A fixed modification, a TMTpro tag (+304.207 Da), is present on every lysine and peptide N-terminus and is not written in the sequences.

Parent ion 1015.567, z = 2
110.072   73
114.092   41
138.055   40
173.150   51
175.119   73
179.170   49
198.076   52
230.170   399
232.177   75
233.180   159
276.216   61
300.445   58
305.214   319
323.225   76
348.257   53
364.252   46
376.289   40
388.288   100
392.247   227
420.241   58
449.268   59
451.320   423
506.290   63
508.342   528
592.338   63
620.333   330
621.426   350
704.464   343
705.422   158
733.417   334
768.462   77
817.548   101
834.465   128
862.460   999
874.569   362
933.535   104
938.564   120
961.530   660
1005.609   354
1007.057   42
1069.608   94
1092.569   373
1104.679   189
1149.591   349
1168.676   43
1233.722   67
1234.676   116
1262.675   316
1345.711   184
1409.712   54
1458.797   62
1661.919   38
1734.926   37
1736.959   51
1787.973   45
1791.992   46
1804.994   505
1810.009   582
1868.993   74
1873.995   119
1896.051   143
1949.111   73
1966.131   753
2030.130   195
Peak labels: 451.320 y1, 508.342 y2, 621.426 y3, 768.462 y4, 938.564 y6, 1069.608 y7, 1168.676 y8, 392.247 b1, 449.268 b2, 506.290 b3, 620.333 b4, 733.417 b5, 862.460 b6, 961.530 b7, 1092.569 b8, 1149.591 b9, 1262.675 b10, 1409.712 b11, 704.464 y4-CH4SO, 817.548 y5-CH4SO, 874.569 y6-CH4SO, 1005.609 y7-CH4SO, 1104.679 y8-CH4SO, 1233.722 y9-CH4SO, 1345.711 b11-CH4SO, 1458.797 b12-CH4SO, 364.252 a1, 592.338 a4, 705.422 a5, 834.465 a6, 933.535 a7, 1234.676 a10, 1007.057 precursor-NH3²⁺, 2030.130 precursor, 305.214 tag ion
Top candidate: SGGNLEVMGLM(ox)LGK - very high
Modified residues: oxidation on M11; Theoretical neutral mass: 2029.1197 Da; Bond coverage: 13 of 13; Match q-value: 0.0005; Protein's organism: Homo sapiens

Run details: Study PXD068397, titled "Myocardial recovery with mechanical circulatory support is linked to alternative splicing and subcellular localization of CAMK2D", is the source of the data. Organism of origin: Homo sapiens. The proteins underwent trypsin digestion. Source instrument: Q Exactive HF-X. The peak lists were processed by MaxQuant, which moves fragments of known charge to their 1+ m/z.